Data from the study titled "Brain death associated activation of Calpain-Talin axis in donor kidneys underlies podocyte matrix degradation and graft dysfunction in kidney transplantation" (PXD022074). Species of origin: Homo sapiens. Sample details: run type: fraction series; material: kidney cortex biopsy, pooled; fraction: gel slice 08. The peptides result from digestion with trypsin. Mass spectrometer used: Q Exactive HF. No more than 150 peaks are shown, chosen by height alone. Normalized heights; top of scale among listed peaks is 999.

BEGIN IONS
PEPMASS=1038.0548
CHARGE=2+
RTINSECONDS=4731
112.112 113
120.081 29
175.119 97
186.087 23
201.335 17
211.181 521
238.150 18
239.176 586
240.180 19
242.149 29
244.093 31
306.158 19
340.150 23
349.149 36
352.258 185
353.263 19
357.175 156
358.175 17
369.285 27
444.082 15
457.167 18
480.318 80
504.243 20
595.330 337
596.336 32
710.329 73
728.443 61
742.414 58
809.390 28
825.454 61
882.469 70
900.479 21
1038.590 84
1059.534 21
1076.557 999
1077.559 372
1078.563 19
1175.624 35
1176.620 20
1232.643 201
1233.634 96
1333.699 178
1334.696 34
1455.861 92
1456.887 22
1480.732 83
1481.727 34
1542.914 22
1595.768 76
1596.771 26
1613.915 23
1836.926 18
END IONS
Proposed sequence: (+26.02)-VILQDFTGVPAVVDFAAMR
P(correct): 85%
Other candidates: none close
PTMs: an acetaldehyde adduct on the N-terminus | Calculated monoisotopic mass: 2074.0921 Da | Mass error: +1.4 ppm | Share of listed intensity explained: 78% | Source protein: Cytoplasmic aconitate hydratase (ACO1, P21399) | Residues: 83-101
Peak identities: immonium F (120.081); y1 (175.119); a2 (211.181); b2 (239.176); b2 isotope (240.180); int LQ (242.149); int QD (244.093); y2 (306.158); b3 (352.258); b3 isotope (353.263); int LQD (357.175); int LQD isotope (358.175); b4 (480.318); int LQDF (504.243); y6 (710.329); b6 (742.414); y7 (809.390); b7-H2O (825.454); b8-H2O (882.469); b8 (900.479); y10-NH3 (1059.534); y10 (1076.557); y10 isotope (1077.559); y10 2nd isotope (1078.563); y11 (1175.624); y11 isotope (1176.620); y12 (1232.643); y13 (1333.699); y13 isotope (1334.696); y15 (1595.768); y15 isotope (1596.771); y17 (1836.926)